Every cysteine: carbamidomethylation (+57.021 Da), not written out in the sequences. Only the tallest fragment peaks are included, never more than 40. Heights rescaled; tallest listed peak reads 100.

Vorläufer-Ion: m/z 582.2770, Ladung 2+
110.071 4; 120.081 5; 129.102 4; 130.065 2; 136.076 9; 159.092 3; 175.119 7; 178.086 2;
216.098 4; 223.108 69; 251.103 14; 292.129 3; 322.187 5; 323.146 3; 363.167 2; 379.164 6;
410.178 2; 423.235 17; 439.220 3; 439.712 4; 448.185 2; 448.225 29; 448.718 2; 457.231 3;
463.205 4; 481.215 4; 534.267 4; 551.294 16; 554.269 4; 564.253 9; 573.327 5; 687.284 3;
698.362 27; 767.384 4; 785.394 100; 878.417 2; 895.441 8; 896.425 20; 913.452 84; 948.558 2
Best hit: SYQSFQTFR
P(correct): 99%
Monoisotopic mass: 1162.5407 Da
Intensity explained: 88%
Bonds covered: 7 of 8
Protein's organism: Homo sapiens
Measured neutral mass: 1162.539 Da
Order taken from the database: S1-Y2
Ion assignments: y1 at 175.12 | y2 at 322.19 | y3 at 423.24 | y4 at 551.29 | y5 at 698.36 | y6 at 785.39 | y7 at 913.45 | y7^2 at 457.23 | b2 at 251.10 | b3 at 379.16 | y4-17 at 534.27 | y6-18 at 767.38 | y7-18 at 895.44 | y7-17 at 896.43 | y7-18^2 at 448.23 | y7-17^2 at 448.72 | b4-18 at 448.19 | a2 at 223.11 | internal QS at 216.10 | internal YQ at 292.13 | internal QSF at 363.17 | immonium F at 120.08 | immonium Y at 136.08

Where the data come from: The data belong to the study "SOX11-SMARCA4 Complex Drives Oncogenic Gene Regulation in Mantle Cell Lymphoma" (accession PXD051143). Sample organism: Homo sapiens. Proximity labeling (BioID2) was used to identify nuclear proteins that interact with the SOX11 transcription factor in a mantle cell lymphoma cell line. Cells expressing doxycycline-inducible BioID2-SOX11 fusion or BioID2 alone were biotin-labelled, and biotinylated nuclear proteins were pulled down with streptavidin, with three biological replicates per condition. Sample details: strain: JVM2; material: nuclear protein extract; genotype: BioID2-SOX11 fusion; treatment: doxycycline 0.1 ug/mL and biotin 50 uM; time: 24 h; extract: streptavidin pull-down of biotinylated proteins. The proteins had been digested by trypsin. Instrument: Orbitrap Fusion Lumos; fragmentation: HCD.